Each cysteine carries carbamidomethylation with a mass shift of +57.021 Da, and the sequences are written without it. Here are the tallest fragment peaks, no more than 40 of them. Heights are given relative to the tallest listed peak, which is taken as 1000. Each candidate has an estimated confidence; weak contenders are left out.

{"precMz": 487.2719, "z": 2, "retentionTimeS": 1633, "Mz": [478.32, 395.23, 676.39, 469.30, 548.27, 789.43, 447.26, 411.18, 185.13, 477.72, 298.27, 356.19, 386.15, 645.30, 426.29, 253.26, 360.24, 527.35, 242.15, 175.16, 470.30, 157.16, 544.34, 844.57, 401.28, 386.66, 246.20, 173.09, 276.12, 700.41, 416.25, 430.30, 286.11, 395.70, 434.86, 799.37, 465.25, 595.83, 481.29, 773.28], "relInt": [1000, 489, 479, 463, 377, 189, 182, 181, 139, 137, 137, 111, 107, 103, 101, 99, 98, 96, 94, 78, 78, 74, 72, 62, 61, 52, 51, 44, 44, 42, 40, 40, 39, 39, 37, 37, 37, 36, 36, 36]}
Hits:
1. ALIQTSNAR: 0.99
PTMs: none
Chemical formula: C40H72N14O14
Calculated mass: 972.5352 Da
Backbone bonds with an ion: 7 of 8
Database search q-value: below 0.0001
Protein: tryptophan--tRNA ligase (AB1Y20_019789, A0AB34JVY8)
Position in protein: 270-278
Fragment assignments:
y1	175.16
y2	246.20
y3	360.24
y4	447.26
y5	548.27
y6	676.39
y7	789.43
y7^2	395.23
b2	185.13
b3	298.27
b4	426.29
b5	527.35
b8	799.37
y4-NH3	430.30
a7	700.41
p-H2O^2	478.32

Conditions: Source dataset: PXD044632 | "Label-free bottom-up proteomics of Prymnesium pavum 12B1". The specimen is from Prymnesium parvum. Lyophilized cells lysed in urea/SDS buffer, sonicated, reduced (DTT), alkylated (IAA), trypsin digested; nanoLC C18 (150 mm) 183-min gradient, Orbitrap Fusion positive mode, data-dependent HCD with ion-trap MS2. The sample: strain: 12B1; material: lyophilized cell pellet; extract: tryptic peptides (urea/SDS lysate). Proteins were subjected to digestion with trypsin. Run on Orbitrap Fusion, fragmented with CID. Low-resolution MS/MS; allow 0.5 m/z on fragment masses.